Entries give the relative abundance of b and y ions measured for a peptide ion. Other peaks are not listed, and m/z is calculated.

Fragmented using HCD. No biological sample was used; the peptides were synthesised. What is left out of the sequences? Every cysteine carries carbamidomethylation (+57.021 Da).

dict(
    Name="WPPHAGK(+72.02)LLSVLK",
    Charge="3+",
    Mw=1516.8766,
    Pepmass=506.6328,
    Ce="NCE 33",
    mz_values=[147.1128,260.1969,446.2973,559.3813,569.3531,617.8795,646.3096,666.4059,672.4655,1000.6401,1072.5939,1137.6990],
    intensity_values=[93,66,47,31,37,67,29,100,19,59,19,18],
    ann=["y(1)","y(2)","y(4)","y(5)","y(10)^2+","y(11)^2+","b(6)","y(12)^2+","y(6)","y(9)","b(9)","y(10)"]
)

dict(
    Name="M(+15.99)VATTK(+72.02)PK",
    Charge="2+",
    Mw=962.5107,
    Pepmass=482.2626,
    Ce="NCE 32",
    mz_values=[147.1128,244.1656,247.1111,318.1482,323.6921,359.2107,444.2816,545.3293,646.3770,717.4141,816.4825,817.4124],
    intensity_values=[6,37,31,21,1,2,14,16,35,100,9,1],
    ann=["y(1)","y(2)","b(2)","b(3)","y(5)^2+","y(6)^2+","y(3)","y(4)","y(5)","y(6)","y(7)","b(7)"]
)

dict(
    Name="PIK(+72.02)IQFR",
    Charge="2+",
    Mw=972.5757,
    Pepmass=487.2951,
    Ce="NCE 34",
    mz_values=[175.1190,211.1441,322.1874,382.2267,411.2602,438.7687,450.2459,563.3300,652.4028,763.4461,876.5302],
    intensity_values=[25,16,4,2,12,2,14,36,2,100,46],
    ann=["y(1)","b(2)","y(2)","y(5)^2+","b(3)","y(6)^2+","y(3)","y(4)","b(5)","y(5)","y(6)"]
)

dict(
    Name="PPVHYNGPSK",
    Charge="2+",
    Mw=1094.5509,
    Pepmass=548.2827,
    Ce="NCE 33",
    mz_values=[147.1128,195.1128,294.1812,331.1976,383.1876,388.2191,401.6957,431.2401,451.2299,499.7563,502.2620,594.3035,665.3253,765.3679,802.3842,901.4526,949.4526,998.5054],
    intensity_values=[64,12,12,15,24,31,68,23,16,100,24,13,51,45,89,29,14,80],
    ann=["y(1)","b(2)","b(3)","y(3)","b(7)^2+","y(4)","y(7)^2+","b(4)","y(8)^2+","y(9)^2+","y(5)","b(5)","y(6)","b(7)","y(7)","y(8)","b(9)","y(9)"]
)

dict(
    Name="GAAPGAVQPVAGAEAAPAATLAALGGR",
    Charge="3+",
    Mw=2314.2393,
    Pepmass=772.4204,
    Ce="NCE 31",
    mz_values=[129.0659,175.1190,200.1030,232.1404,289.1619,297.1557,329.2057,354.1772,402.2459,415.2481,425.2143,473.2831,499.2931,524.2827,544.3202,652.3413,657.4042,670.3701,749.3940,758.4519,829.4890,832.4600,848.4625,900.5261,976.5211,981.5420,997.5789,1047.5582,1058.5791,1068.6160,1139.6531,1176.6007,1247.6378,1318.6750,1467.7914,1557.8020,1663.9126],
    intensity_values=[17,41,14,7,12,7,1,9,17,3,41,30,46,23,52,16,11,8,5,25,44,17,17,14,15,4,100,10,9,11,13,6,5,10,1,2,4],
    ann=["b(2)","y(1)","b(3)","y(2)","y(3)","b(4)","y(7)^2+","b(5)","y(4)","y(9)^2+","b(6)","y(5)","y(11)^2+","b(7)","y(6)","b(8)","y(7)","y(15)^2+","b(9)","y(8)","y(9)","y(19)^2+","b(10)","y(10)","b(12)","y(22)^2+","y(11)","b(13)","y(24)^2+","y(12)","y(13)","b(14)","b(15)","b(16)","y(17)","b(19)","y(19)"]
)